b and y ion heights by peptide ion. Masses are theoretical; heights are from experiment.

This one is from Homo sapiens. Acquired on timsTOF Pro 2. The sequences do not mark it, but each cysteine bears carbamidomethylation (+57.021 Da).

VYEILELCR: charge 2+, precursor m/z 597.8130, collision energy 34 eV
335.1496 58 y2
448.2337 61 y3
577.2762 32 y4
690.3604 58 y5
803.4444 100 y6
932.4870 82 y7

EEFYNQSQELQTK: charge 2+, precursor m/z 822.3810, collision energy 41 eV
376.2191 62 y3
406.1609 100 b3
489.3031 96 y4
569.2242 45 b4
618.3457 58 y5
746.4043 90 y6
833.4363 46 y7
898.3577 64 b7
961.4949 20 y8
1075.5378 73 y9
1238.6012 35 y10

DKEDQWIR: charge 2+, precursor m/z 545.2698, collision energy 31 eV
288.2030 25 y2
373.1718 34 b3
474.2823 66 y3
488.1987 18 b4
602.3409 28 y4
616.2573 10 b5
717.3679 74 y5
802.3366 24 b6
846.4105 100 y6
974.5054 17 y7

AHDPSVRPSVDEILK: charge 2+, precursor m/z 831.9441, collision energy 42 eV
209.1033 100 b2
324.1302 92 b3
617.3505 28 y5
763.3846 42 b7
900.5037 60 y8
1161.5647 39 b11
1290.6073 65 b12
1339.7579 55 y12
1403.6914 53 b13
1454.7849 47 y13

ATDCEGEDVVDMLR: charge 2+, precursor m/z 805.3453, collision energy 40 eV
288.1190 80 b3
288.2030 22 y2
419.2435 45 y3
448.1497 46 b4
534.2704 100 y4
577.1923 10 b5
633.3389 67 y5
634.2137 40 b6
732.4073 64 y6
763.2563 47 b7
847.4342 66 y7
878.2833 20 b8
976.4768 27 y8
977.3517 47 b9
1033.4983 73 y9
1162.5409 51 y10
1191.4470 34 b11
1322.5715 14 y11
1437.5985 19 y12

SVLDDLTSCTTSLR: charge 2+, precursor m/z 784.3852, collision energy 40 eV
415.2187 29 b4
476.2827 45 y4
530.2457 50 b5
577.3304 30 y5
643.3297 47 b6
737.3610 28 y6
824.3931 100 y7
925.4407 29 y8
1038.5248 7 y9
1153.5518 23 y10
1268.5787 19 y11
1381.6627 10 y12

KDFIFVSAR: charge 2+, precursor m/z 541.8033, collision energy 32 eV
333.1881 68 y3
391.1976 20 b3
432.2565 37 y4
504.2816 44 b4
579.3250 93 y5
692.4090 100 y6
839.4774 36 y7
954.5043 77 y8

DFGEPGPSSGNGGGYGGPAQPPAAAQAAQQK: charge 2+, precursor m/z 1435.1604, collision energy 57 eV
545.3042 71 y5
815.4370 100 y8
886.4741 84 y9
1080.5796 12 y11
1436.5713 54 b16

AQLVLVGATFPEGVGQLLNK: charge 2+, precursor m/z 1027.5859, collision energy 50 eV
313.1870 90 b3
412.2554 100 b4
487.3239 42 y4
525.3395 54 b5
624.4079 48 b6
672.4039 31 y6
681.4294 52 b7
752.4665 31 b8
828.4938 46 y8
957.5364 40 y9
1054.5891 74 y10
1201.6576 33 y11
1302.7052 10 y12
1373.7423 22 y13
1430.7638 15 y14
1529.8323 5 y15

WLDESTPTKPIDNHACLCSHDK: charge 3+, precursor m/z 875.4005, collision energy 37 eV
415.1976 88 b3
486.2307 79 y4
621.2612 89 y10++
631.2722 91 b5
678.7746 82 y11++
692.3432 94 b12++
919.3760 48 y7
946.9407 61 y16++
989.9700 64 b17++
990.4131 77 y8
997.4645 79 y17++
1040.9806 100 y18++
1105.5018 63 y19++
1127.4720 17 y9
1163.0154 72 y20++
1219.5574 82 y21++

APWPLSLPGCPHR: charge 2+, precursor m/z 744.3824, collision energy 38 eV
355.1765 76 b3
565.3133 47 b5
626.2827 21 y5
652.3453 58 b6
723.3355 100 y6
765.4294 39 b7
836.4196 19 y7
862.4822 54 b8
923.4516 32 y8
1036.5356 46 y9
1133.5884 94 y10
1319.6677 29 y11

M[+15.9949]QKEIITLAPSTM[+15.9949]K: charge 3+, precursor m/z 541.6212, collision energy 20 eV
294.1482 71 y2
382.2046 65 y7++
430.7310 77 b7++
487.2730 75 b8++
650.3178 100 y6
665.3578 74 b12++
738.8755 48 b13++
763.4019 67 y7
860.4546 78 b7